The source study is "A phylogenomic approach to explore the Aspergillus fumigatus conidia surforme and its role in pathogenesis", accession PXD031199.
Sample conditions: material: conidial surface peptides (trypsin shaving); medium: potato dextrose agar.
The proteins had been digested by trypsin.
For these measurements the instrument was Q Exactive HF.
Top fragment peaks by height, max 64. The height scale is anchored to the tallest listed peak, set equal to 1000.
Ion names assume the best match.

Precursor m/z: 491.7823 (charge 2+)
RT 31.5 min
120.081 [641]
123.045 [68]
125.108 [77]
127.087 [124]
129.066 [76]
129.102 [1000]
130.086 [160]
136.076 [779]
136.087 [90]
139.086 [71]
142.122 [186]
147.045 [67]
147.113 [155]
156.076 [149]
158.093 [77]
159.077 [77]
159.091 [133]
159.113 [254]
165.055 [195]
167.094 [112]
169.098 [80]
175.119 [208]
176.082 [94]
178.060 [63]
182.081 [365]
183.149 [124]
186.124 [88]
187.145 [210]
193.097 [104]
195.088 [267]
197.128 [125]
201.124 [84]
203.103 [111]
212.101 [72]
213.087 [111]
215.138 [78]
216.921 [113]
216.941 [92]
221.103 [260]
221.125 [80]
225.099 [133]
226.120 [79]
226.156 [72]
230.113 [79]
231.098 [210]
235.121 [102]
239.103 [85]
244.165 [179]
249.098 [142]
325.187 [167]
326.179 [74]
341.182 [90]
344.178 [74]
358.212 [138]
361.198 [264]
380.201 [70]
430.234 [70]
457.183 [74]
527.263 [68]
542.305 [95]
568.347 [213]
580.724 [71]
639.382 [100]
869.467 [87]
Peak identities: 129.102 [y1-H2O], 130.086 [y1-NH3], 147.113 [y1], 187.145 [a2], 197.128 [b2-H2O], 215.138 [b2], 226.156 [y2-H2O], 244.165 [y2], 341.182 [y3-NH3], 344.178 [b3], 358.212 [y3], 568.347 [y5], 639.382 [y6], 869.467 [y8]
Best hit: LTEAPINPK
Chance of being right: 99%
PTMs: none | Molecular formula: C44H75N11O14 | Bond coverage: 7 of 8 | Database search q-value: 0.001 | Residues the ladder does not order: P5-I6